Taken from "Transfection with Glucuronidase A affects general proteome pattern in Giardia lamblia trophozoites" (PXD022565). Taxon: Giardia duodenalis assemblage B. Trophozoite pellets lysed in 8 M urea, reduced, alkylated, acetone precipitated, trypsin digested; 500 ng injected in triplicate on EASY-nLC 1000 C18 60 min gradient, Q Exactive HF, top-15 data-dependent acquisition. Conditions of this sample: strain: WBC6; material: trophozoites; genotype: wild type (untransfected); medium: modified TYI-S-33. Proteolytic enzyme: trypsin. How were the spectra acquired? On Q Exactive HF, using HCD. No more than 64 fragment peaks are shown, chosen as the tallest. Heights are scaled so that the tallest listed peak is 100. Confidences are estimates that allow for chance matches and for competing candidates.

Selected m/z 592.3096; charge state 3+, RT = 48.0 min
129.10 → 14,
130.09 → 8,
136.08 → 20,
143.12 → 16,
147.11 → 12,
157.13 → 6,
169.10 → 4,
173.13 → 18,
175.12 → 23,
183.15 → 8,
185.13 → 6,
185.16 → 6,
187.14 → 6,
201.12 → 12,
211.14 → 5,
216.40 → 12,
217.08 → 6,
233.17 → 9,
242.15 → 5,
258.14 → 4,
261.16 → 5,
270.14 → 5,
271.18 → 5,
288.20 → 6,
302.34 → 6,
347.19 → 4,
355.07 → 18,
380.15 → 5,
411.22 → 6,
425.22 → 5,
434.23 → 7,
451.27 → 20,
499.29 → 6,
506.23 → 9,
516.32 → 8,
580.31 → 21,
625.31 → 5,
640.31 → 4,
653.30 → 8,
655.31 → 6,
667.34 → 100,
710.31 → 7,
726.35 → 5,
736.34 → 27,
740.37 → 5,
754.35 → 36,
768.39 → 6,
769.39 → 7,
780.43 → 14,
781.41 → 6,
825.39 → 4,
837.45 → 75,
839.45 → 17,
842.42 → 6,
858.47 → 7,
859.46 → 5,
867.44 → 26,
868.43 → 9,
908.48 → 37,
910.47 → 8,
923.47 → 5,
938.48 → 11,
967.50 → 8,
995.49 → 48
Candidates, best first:
- YRGEFTLAGISEYIR [near certain]
Molecular formula: C81H123N21O24 | Calculated monoisotopic mass: 1773.9050 Da | Bond coverage: 11 of 14 | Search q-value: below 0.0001 | Order not shown by the fragments: Y1-E4
Ions assigned:
- 136.08: Imm-Y
- 157.13: LA-CO internal
- 173.13: IS-CO internal
- 175.12: y1
- 185.13: LA internal
- 201.12: IS internal
- 217.08: SE internal
- 242.15: LAG internal
- 258.14: GIS internal
- 271.18: y2-NH3
- 288.20: y2
- 380.15: SEY internal
- 425.22: b7-H2O²⁺
- 451.27: y3
- 506.23: b4
- 580.31: y4
- 625.31: a5
- 653.30: b5
- 667.34: y5
- 726.35: a6
- 736.34: b6-H2O
- 754.35: b6
- 780.43: y6
- 837.45: y7
- 839.45: a7
- 867.44: b7
- 908.48: y8
- 910.47: a8
- 938.48: b8
- 967.50: a9
- 995.49: b9